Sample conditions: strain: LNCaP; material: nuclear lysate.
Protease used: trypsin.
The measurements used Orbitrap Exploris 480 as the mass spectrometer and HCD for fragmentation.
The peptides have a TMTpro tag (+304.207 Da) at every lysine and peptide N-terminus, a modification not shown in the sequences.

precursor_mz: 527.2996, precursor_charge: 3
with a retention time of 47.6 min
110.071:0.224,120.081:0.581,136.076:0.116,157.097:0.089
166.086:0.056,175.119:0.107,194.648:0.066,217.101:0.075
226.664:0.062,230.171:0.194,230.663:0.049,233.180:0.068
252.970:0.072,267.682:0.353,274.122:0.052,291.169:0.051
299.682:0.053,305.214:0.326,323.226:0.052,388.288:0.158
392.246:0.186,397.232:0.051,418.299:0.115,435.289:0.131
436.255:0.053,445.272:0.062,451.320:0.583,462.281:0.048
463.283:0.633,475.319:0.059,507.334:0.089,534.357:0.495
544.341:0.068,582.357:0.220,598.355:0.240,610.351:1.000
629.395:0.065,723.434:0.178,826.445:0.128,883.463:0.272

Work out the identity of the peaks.
y(1) 451.320 | y(2) 598.355 | y(2)^2+ 299.682 | b(1) 392.246 | b(2) 463.283 | b(3) 610.351 | b(4) 723.434 | b(5) 826.445 | b(6) 883.463 | y(2)-CH4SO 534.357 | y(2)-CH4SO^2+ 267.682 | y(2)-NH3^2+ 291.169 | b(2)-H2O 445.272 | a(2) 435.289 | a(3) 582.357 | internal GV 157.097 | internal LC 217.101 | internal LCG 274.122 | imm F 120.081 | intact tag 305.214

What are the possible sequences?
SAFLCGVM[Oxidation]K, very high

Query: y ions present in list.
y1 and y2.